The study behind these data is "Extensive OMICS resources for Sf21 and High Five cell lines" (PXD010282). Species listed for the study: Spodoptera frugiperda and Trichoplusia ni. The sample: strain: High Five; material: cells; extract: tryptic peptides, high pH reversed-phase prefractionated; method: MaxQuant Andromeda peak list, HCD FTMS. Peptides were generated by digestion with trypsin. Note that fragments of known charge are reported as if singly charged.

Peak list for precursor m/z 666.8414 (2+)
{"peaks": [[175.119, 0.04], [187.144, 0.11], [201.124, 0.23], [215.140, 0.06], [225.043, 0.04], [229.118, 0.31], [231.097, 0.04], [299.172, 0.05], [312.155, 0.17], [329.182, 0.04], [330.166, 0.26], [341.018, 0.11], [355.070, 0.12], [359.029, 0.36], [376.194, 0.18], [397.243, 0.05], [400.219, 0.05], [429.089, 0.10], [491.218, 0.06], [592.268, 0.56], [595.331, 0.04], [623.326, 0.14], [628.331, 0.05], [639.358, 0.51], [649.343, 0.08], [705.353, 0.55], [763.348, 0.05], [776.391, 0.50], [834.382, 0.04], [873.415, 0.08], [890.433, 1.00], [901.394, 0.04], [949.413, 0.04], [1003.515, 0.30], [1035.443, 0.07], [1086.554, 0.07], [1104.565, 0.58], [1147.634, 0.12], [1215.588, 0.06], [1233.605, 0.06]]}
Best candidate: VETLNALTDSNR, 50%; alternatively VETLNAITDSNR, 50%
Precursor neutral mass: 1331.668 Da
Interpreted peaks, assuming the first: 175.12 y_1+, 376.19 y_3+, 491.22 y_4+, 592.27 y_5+, 705.35 y_6+, 776.39 y_7+, 890.43 y_8+, 1003.52 y_9+, 1104.57 y_10+, 1233.61 y_11+, 229.12 b_2+, 330.17 b_3+, 628.33 b_6+, 1086.55 y_10-H2O+, 1215.59 y_11-H2O+, 312.16 b_3-H2O+, 201.12 a_2+, 187.14 internal-TL-CO, 215.14 internal-TL, 231.10 internal-ET, 299.17 internal-LNA, 329.18 internal-TLN, 400.22 internal-TLNA